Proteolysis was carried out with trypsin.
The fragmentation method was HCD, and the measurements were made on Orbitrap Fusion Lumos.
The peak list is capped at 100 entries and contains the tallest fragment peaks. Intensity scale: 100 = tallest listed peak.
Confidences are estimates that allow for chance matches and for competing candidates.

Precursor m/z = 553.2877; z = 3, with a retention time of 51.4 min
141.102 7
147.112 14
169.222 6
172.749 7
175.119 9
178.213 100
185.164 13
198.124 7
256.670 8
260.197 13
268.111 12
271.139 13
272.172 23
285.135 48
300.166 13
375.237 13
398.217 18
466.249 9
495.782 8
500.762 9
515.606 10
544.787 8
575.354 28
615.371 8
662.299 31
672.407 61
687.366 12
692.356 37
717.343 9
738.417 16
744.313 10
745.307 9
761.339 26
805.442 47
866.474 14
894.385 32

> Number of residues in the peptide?
Number of residues: 14.

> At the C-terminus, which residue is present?
Lysine (K)

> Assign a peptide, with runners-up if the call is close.
FHIGC[Carbamidomethyl]EK[GG]GGANLIK (confident)

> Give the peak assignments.
- 147.112: y_1
- 260.197: y_2
- 672.407: y_7
- 687.366: y_12++
- 285.135: b_2
- 398.217: b_3
- 744.313: b_6

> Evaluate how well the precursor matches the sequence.
Referenced to the computed m/z of 553.2875, the error is +0.4 ppm.

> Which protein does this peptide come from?
Ubiquitin carboxyl-terminal hydrolase 9X (USP9X, Q93008), residues 1447 to 1460.

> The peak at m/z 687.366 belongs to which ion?
The identity of the m/z 687.366 peak is y_12++: the last 12 residues (IGCEKGGANLIK), charge 2+.

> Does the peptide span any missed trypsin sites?
No missed cleavages.